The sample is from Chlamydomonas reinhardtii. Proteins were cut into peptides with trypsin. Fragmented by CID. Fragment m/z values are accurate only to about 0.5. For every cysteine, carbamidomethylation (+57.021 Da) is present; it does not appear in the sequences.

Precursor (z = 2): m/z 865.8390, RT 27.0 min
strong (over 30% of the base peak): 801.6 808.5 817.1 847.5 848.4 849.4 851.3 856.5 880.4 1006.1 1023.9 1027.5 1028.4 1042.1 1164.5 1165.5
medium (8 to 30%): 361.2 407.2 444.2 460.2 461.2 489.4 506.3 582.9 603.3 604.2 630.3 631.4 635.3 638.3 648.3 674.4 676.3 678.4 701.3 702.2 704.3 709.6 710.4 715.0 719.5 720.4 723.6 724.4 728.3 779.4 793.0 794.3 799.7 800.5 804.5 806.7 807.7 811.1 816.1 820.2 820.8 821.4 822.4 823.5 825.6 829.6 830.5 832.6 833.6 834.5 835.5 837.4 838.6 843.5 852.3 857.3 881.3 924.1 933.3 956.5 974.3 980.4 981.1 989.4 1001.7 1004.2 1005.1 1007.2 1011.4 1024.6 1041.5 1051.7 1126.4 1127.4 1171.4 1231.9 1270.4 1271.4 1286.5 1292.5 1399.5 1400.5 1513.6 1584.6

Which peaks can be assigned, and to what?
m/z 720.4: y6
m/z 880.4: y7 +C
m/z 1027.5: y8 +F
m/z 1164.5: y9 +H
m/z 582.9: y9^2
m/z 1292.5: y10 +Q
m/z 728.3: y11^2 +Y
m/z 808.5: y12^2 +C
m/z 704.3: b5
m/z 851.3: b6 +F
m/z 1011.4: b7 +C
m/z 1171.4: b8 +C
m/z 1270.4: b9 +V
m/z 1399.5: b10 +E
m/z 1513.6: b11 +N
m/z 1584.6: b12 +A
m/z 676.3: a5
m/z 856.5: precursor-H2O^2
m/z 852.3: b6 M+1
m/z 881.3: y7 M+1
m/z 1028.4: y8 M+1
m/z 1165.5: y9 M+1
m/z 1271.4: b9 M+1
m/z 1400.5: b10 M+1

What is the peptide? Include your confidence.
DCYQHFCCVENAK (99%)

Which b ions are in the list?
b5, b6, b7, b8, b9, b10, b11 and b12.

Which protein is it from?
glucose-6-phosphate 1-epimerase (Q9M6D7), residues 286 to 298; number of other genes with the same peptide: 1.

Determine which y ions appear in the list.
y6, y7, y8, y9, y10, y11 and y12.